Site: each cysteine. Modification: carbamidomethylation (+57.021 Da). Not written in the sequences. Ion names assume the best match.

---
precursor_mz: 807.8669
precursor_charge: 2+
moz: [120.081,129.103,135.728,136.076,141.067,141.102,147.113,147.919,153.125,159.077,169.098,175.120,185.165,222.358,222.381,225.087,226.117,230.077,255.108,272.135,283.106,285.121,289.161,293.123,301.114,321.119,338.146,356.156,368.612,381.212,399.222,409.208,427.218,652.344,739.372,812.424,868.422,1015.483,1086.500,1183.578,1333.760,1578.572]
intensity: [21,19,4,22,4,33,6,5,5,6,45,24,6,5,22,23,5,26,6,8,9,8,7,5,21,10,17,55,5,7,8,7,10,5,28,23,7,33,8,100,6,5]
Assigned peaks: 175.120: y1 +R | 289.161: y2 +N | 652.344: y5 +SYL | 739.372: y6 +S | 868.422: y7 +E | 1015.483: y8 +F | 1183.578: y10 +PA | 301.114: b4 | 272.135: y2-NH3 | 283.106: b4-H2O | 159.077: a2 | 141.102: int(PA-CO) | 169.098: int(PA) | 230.077: int(DGG) | 120.081: Imm-F | 136.076: Imm-Y
Putative peptide: ADGGMPAFESSYLNR
Confidence: 99%
Modifications: none
Precursor error: +3.0 ppm
Bond coverage: 8 of 14
Neutral mass: 1613.719 Da
Order taken from the database: A1-G4, P6-A7, S11-L13

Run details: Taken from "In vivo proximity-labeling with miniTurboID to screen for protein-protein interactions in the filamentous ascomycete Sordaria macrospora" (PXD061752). The sample was obtained from Sordaria macrospora. Conditions of this sample: material: mycelium, biotin affinity-enriched proteins; medium: Biomalt maize medium. The proteins were cleaved with trypsin. Run on Q Exactive HF. Fragment peaks have been charge-reduced to 1+ wherever their charge could be determined.